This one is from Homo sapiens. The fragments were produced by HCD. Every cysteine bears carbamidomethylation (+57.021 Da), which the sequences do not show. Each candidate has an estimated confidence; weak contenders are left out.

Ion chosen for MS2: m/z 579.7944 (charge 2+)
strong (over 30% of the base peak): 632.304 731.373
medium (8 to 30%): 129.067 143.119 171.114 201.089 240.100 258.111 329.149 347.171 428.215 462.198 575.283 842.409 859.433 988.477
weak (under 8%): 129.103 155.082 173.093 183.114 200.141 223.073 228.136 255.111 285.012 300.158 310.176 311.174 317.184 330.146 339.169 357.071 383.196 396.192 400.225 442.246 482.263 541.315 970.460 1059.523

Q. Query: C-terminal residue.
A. D (aspartate).

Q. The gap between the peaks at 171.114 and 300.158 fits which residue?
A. Here the gap is 129.044, a match for glutamate (E) with its residue mass of 129.043.

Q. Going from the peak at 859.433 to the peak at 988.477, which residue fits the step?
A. The distance between the peaks is 129.044, which fits the residue mass of glutamate (E), 129.043.

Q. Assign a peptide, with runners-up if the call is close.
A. VAEQVGIDRGD - secure, 99%

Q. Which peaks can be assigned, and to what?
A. [(143.119, "a2+"), (171.114, "b2+"), (173.093, "AE-CO internal"), (200.141, "QV-CO internal"), (201.089, "AE internal"), (228.136, "QV internal"), (240.100, "EQ-H2O internal"), (258.111, "EQ internal"), (300.158, "b3+"), (329.149, "AEQ internal"), (330.146, "y3-NH3+"), (347.171, "y3+"), (400.225, "a4+"), (428.215, "b4+"), (442.246, "GIDR internal"), (462.198, "y4+"), (575.283, "y5+"), (632.304, "y6+"), (731.373, "y7+"), (842.409, "y8-NH3+"), (859.433, "y8+"), (970.460, "y9-H2O+"), (988.477, "y9+"), (1059.523, "y10+")]

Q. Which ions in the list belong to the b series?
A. b2, b3 and b4.